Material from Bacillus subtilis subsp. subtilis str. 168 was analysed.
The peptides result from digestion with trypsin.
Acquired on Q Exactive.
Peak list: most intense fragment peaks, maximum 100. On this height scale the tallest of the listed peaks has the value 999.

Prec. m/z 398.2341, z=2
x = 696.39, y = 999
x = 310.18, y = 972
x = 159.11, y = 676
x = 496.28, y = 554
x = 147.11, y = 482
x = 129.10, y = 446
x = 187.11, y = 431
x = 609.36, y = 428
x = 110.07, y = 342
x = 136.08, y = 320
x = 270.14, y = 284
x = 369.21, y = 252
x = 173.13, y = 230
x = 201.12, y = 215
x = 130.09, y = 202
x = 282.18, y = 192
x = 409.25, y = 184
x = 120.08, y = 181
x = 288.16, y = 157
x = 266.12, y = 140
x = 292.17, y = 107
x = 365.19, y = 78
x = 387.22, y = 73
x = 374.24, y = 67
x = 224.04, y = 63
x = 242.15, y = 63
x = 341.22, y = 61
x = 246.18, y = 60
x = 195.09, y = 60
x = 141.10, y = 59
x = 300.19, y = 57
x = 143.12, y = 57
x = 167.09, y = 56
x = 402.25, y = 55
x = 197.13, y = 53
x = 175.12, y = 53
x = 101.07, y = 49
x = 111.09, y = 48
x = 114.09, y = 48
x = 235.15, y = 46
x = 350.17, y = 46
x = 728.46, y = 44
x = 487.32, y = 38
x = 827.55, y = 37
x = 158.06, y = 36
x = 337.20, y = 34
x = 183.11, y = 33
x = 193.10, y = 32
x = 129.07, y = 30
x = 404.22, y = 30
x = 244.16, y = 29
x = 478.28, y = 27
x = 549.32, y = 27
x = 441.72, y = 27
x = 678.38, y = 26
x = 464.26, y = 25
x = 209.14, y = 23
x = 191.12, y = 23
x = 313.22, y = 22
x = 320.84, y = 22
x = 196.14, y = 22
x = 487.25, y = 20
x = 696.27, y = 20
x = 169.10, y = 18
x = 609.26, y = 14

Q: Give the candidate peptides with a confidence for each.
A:
1) VSISVYK | 0.99

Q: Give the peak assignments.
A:
  129.10 y(1)-H2O
  130.09 y(1)-NH3
  136.08 imm Y
  147.11 y(1)
  159.11 a(2)
  169.10 b(2)-H2O
  173.13 int SI-CO
  183.11 int SI-H2O
  187.11 b(2)
  201.12 int SI
  270.14 int SIS-H2O
  282.18 b(3)-H2O
  288.16 int SIS
  292.17 y(2)-H2O
  300.19 b(3)
  310.18 y(2)
  350.17 int SVY
  369.21 b(4)-H2O
  387.22 b(4)
  409.25 y(3)
  496.28 y(4)
  609.36 y(5)
  678.38 y(6)-H2O
  696.39 y(6)

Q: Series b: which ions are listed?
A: b2, b3 and b4.